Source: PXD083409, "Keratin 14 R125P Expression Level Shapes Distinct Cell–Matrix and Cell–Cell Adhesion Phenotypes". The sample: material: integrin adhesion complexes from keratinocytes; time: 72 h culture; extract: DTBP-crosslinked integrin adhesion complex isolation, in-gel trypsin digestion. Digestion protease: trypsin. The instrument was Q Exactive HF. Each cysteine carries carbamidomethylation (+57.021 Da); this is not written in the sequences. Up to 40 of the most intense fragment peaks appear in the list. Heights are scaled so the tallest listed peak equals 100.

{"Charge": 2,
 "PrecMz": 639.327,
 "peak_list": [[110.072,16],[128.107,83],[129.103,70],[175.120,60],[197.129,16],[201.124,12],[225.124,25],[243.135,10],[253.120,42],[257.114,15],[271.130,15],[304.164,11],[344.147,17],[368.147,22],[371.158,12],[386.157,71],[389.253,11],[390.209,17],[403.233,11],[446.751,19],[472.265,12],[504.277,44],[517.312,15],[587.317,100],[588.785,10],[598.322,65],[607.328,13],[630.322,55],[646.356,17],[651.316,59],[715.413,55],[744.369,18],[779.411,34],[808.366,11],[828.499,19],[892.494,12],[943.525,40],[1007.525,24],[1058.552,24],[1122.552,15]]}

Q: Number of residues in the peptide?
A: Residues: 10.

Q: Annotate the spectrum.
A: [(128.107, "a1"), (175.120, "y1"), (201.124, "int(TV)"), (243.135, "a2"), (253.120, "b2-H2O"), (271.130, "b2"), (304.164, "y2"), (344.147, "int(DDL)"), (368.147, "b3-H2O"), (386.157, "b3"), (390.209, "y6^2+"), (403.233, "y3"), (446.751, "y7^2+"), (504.277, "y4"), (587.317, "y5-CH4SO"), (607.328, "precursor-CH4SO^2+"), (630.322, "precursor-H2O^2+"), (651.316, "y5"), (715.413, "y6-CH4SO"), (779.411, "y6"), (828.499, "y7-CH4SO"), (892.494, "y7"), (943.525, "y8-CH4SO"), (1007.525, "y8"), (1058.552, "y9-CH4SO"), (1122.552, "y9")]

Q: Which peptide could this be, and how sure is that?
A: (+42.01)-LDDLKM(+15.99)TVER
Est. probability: 90%

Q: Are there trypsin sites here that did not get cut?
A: 1 left uncut: after K5.

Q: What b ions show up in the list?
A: b2 and b3.